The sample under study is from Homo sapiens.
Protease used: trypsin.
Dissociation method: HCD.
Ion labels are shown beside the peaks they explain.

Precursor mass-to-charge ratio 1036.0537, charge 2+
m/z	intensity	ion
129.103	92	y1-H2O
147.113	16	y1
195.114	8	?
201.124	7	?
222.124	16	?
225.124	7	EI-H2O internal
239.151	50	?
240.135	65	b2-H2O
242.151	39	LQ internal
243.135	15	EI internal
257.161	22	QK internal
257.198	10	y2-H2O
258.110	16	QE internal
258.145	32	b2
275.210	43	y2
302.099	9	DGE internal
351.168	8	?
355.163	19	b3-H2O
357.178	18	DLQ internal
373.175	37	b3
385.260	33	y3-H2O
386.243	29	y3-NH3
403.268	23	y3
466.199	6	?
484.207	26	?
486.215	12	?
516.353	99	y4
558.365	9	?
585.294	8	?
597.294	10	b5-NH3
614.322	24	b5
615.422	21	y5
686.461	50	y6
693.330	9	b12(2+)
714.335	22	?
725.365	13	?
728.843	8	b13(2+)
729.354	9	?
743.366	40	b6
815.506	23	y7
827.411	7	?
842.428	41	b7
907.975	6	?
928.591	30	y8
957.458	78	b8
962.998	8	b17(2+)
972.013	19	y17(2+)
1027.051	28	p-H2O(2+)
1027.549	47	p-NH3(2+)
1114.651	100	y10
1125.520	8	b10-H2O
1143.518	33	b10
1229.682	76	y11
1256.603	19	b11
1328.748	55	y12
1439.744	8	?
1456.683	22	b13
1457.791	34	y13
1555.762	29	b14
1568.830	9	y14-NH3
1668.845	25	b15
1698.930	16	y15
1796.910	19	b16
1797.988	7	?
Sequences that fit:
1. KEDLQEVDGEIEAVLQKK, 99%
PTMs: none
Chemical formula: C89H151N23O33
Precursor mass error: +4.0 ppm
Intensity explained: 87%
Bonds covered: 15 of 17
Protein: Nuclear valosin-containing protein-like (NVL, O15381)
Neutral mass: 2070.093 Da
Order taken from the database: L4-Q5, G9-E10